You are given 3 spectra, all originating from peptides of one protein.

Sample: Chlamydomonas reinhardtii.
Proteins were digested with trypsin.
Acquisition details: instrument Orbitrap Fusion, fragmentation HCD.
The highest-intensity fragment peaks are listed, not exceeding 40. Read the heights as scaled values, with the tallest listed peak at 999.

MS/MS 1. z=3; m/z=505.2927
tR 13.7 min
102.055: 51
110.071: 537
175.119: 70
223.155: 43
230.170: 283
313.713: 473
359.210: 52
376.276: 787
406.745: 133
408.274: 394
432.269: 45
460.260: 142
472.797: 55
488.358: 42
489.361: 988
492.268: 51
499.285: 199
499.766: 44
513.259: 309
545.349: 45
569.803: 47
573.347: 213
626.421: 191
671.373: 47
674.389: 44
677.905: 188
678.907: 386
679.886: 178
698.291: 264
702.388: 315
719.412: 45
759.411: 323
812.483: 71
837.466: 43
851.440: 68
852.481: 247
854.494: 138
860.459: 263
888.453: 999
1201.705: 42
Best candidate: (+229.16)-ETLEGEHLK(+229.16)
Estimated confidence: 0.99
Fragment assignments: {"imm E": 102.06, "imm H": 110.07, "cleaved tag": 230.17, "y3++": 313.71, "b1": 359.21, "y1": 376.28, "y5++": 406.75, "a2": 432.27, "b2": 460.26, "y2": 489.36, "precursor-H2O+++": 499.29, "b7++": 513.26, "a3": 545.35, "b8++": 569.80, "b3": 573.35, "y3": 626.42, "a4": 674.39, "b4": 702.39, "b5": 759.41, "y5": 812.48, "a6": 860.46, "b6": 888.45}

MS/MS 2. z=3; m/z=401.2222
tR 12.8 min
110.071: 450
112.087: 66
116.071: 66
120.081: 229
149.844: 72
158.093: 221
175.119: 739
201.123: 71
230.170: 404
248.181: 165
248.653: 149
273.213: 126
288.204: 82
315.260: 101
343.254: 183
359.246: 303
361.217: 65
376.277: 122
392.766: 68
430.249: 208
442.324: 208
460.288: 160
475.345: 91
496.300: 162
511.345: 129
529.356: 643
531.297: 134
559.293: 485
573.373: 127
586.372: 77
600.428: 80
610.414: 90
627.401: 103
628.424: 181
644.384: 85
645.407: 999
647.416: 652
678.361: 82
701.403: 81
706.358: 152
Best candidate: (+229.16)-EAEFHALR
Estimated confidence: 0.99
Fragment assignments: {"imm H": 110.07, "imm R-NH3": 112.09, "imm F": 120.08, "y1-NH3": 158.09, "y1": 175.12, "cleaved tag": 230.17, "y4++": 248.65, "y2": 288.20, "b2": 430.25, "y4": 496.30, "a3": 531.30, "b3": 559.29, "b4": 706.36}

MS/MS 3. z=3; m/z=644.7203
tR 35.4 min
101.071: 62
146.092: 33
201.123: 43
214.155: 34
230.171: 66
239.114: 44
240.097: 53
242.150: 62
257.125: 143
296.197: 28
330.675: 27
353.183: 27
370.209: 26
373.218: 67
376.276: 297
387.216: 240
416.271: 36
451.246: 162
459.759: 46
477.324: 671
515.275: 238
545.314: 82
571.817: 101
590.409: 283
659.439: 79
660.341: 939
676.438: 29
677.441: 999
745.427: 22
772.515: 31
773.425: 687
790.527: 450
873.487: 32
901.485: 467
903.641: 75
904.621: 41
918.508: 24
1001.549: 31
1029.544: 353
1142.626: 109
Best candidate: (+229.16)-SVEDIQQLISLTK(+229.16)
Estimated confidence: 0.99
Fragment assignments: {"imm Q": 101.07, "internal IS": 201.12, "internal IQ-CO": 214.16, "cleaved tag": 230.17, "internal IQ": 242.15, "internal QQ": 257.13, "internal IQQ": 370.21, "y1": 376.28, "b2": 416.27, "y2": 477.32, "b3": 545.31, "y3": 590.41, "b4": 660.34, "y4": 677.44, "a5": 745.43, "y5-H2O": 772.52, "b5": 773.43, "y5": 790.53, "a6": 873.49, "b6": 901.49, "a7": 1001.55, "b7": 1029.54, "b8": 1142.63}

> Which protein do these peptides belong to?
Eukaryotic translation initiation factor 3 subunit A (CHLRE_13g564250v5, A0A2K3CZ51).

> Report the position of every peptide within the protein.
SVEDIQQLISLTK (256-268), ETLEGEHLK (571-579), EAEFHALR (770-777).

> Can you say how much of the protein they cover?
Of the 1033 residues in the protein, the peptides cover 30, or 3%.